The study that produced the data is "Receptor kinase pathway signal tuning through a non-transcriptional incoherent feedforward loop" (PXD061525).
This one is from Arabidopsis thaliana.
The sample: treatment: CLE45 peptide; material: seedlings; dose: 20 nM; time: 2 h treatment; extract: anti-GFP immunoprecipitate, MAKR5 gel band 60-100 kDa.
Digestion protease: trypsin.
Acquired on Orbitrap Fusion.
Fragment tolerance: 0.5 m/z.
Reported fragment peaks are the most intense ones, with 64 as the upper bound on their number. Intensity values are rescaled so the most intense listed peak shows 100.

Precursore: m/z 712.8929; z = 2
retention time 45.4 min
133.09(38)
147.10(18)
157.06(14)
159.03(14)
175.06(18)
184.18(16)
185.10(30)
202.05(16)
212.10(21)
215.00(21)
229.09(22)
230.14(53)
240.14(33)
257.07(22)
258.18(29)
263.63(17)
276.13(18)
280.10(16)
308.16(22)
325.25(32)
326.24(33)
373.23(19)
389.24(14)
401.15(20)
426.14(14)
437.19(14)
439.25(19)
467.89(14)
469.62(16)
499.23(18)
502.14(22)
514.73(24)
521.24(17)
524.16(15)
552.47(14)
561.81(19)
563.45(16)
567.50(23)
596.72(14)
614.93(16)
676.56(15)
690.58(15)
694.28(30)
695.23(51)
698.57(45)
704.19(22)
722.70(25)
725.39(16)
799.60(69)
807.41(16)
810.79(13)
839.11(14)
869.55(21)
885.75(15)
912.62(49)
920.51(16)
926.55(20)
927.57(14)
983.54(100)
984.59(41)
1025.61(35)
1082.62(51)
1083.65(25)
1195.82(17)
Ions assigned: 147.10 = y1, 276.13 = y2, 389.24 = y3, 869.55 = y7, 926.55 = y8, 983.54 = y9, 1082.62 = y10, 1195.82 = y11, 230.14 = b2, 499.23 = b5, 258.18 = y2-H2O, 212.10 = b2-H2O, 325.25 = b3-H2O, 326.24 = b3-NH3, 202.05 = a2, 704.19 = prec-H2O++, 927.57 = y8 isotope, 984.59 = y9 isotope, 1083.65 = y10 isotope
Peptide call: QTLVGGFYGLLEK 99%
PTMs: none; Molecular formula: C67H105N15O19; Theoretical neutral mass: 1423.7711 Da; Mass error: +0.1 ppm; Intensity explained: 36%; Bonds covered: 8 of 12; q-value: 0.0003; Measured neutral mass: 1423.771 Da; Order not fixed by the main ion series: Q1-T2, F7-L10